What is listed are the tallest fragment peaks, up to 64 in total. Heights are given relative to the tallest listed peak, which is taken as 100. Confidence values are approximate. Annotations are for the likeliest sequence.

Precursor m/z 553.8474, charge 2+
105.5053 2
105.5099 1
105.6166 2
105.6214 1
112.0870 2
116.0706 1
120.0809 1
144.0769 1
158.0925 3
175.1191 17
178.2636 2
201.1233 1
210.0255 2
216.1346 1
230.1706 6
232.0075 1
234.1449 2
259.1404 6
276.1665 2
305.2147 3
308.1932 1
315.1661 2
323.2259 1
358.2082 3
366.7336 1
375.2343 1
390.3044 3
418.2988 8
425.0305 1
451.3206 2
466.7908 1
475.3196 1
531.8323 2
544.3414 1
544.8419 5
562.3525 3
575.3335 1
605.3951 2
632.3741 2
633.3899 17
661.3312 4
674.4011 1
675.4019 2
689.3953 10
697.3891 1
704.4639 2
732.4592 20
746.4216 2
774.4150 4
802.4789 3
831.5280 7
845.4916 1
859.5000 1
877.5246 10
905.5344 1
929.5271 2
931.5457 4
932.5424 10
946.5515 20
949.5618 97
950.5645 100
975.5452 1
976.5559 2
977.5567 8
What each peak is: 175.1191 y1+; 276.1665 y2+; 375.2343 y3+; 632.3741 y6+; 689.3953 y7+; 418.2988 b1+; 475.3196 b2+; 562.3525 b3+; 633.3899 b4+; 732.4592 b5+; 831.5280 b6+; 158.0925 y1-NH3+; 259.1404 y2-NH3+; 358.2082 y3-NH3+; 544.3414 b3-H2O+; 390.3044 a1+; 605.3951 a4+; 704.4639 a5+; 544.8419 prec-H2O++; 315.1661 internal GSAV; 112.0870 R-NH3 immonium; 305.2147 tag ion
Proposed sequence: (+304.21)-LGSAVVTR
How sure: 0.99
Mods: a TMTpro tag on the N-terminus | Molecular formula: C42[13C]7H88N12[15N]2O14 | Calculated monoisotopic mass: 1105.6780 Da | Bond coverage: 7 of 7 | Neutral mass: 1105.680 Da

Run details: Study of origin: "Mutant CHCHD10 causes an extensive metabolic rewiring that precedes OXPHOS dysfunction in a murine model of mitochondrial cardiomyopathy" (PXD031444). Sample from Mus musculus. Sample details: material: heart. Proteins were subjected to digestion with trypsin. How were the spectra acquired? On Orbitrap Fusion Lumos, using HCD.